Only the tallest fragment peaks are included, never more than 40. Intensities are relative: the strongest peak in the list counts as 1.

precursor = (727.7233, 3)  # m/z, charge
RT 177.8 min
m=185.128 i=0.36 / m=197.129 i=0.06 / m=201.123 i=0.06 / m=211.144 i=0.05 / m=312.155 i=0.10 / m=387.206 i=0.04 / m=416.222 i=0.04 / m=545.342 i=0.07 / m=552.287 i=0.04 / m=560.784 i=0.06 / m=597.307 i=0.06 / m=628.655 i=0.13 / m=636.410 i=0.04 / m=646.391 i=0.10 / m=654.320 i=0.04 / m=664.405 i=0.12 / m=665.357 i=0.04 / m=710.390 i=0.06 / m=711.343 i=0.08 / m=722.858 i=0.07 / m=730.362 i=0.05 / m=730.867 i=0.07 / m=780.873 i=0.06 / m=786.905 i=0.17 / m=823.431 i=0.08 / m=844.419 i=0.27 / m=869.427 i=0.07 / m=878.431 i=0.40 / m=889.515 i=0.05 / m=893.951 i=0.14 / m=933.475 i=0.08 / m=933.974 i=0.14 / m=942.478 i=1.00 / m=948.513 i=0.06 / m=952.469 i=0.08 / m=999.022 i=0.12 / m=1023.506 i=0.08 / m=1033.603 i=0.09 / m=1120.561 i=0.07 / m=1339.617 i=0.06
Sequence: unknown
Precursor neutral mass: 2180.148 Da

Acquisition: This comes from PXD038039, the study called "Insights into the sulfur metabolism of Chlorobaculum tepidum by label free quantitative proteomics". The sample is from Chlorobaculum tepidum TLS. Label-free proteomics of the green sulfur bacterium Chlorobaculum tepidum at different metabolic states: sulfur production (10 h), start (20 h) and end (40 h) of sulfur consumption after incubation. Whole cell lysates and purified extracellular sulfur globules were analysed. Sample details: material: whole cell lysate; time: 40 hours post incubation. Digested with trypsin. Fragmentation type: HCD.